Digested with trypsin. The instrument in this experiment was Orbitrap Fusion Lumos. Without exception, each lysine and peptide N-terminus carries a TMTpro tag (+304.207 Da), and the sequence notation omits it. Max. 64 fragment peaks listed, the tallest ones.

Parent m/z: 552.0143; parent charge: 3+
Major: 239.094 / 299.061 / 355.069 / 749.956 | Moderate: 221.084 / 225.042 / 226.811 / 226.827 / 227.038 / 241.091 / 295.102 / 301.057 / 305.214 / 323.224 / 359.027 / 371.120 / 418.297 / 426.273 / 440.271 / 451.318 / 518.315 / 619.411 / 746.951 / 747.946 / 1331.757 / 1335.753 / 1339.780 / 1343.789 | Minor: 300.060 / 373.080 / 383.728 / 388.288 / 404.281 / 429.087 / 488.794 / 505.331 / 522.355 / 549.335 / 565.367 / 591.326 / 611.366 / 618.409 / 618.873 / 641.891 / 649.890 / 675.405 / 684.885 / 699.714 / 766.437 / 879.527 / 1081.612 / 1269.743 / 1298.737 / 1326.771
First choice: LFSNLRPAK
Confidence: strong, 90%
Lower-ranked matches: nothing close
Precursor mass error: -0.7 ppm | Matched intensity: 14% | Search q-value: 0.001 | Measured neutral mass: 1653.021 Da
Assignments: 451.318 (y1+); 418.297 (b1+); 619.411 (y3+); 305.214 (cleaved tag); 518.315 (b6++); 766.437 (b4+); 505.331 (y2-NH3+); 522.355 (y2+); 879.527 (b5+); 565.367 (b2+); 618.873 (y8++)